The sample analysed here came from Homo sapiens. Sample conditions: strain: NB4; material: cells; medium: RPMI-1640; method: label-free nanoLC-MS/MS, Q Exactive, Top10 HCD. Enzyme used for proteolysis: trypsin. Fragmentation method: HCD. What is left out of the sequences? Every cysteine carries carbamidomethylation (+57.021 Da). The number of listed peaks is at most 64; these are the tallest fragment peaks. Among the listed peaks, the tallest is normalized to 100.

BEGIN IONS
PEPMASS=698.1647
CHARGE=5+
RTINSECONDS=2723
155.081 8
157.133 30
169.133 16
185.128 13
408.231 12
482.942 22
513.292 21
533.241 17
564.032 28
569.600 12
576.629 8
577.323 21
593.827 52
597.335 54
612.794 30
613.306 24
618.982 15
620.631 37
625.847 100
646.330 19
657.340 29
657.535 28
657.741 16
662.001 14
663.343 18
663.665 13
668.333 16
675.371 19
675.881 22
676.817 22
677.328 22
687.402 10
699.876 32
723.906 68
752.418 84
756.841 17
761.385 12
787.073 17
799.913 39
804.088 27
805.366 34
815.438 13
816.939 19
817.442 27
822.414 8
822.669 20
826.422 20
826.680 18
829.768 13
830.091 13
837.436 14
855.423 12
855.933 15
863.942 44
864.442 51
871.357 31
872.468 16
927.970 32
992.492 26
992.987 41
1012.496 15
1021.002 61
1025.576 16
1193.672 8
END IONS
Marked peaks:
1025.576	y9
513.292	y9 2+
1193.672	y11 +PA
597.335	y11 2+
625.847	y12 2+ +G
723.906	y14 2+ +PV
482.942	y14 3+
752.418	y15 2+ +G
816.939	y16 2+ +E
787.073	y22 3+
829.768	y23 3+ +Q
185.128	b2 +AI
687.402	b6
408.231	b7 2+ +Q
872.468	b8 +G
799.913	b14 2+
863.942	b15 2+ +Q
927.970	b16 2+ +Q
618.982	b16 3+
992.492	b17 2+ +E
662.001	b17 3+
1021.002	b18 2+ +G
855.423	b15-NH3 2+
1012.496	b18-NH3 2+
157.133	a2
155.081	int. GP
817.442	y16 2+ isotope
864.442	b15 2+ isotope
992.987	b17 2+ isotope
Candidates:
1) AIARFQQGQQGRQEQQEGPVGPAPSRPALQEK, strong
Modifications: none | Chemical formula: C148H240N50O48 | Precursor error: -0.1 ppm | Explained intensity: 54% | Neutral mass: 3485.787 Da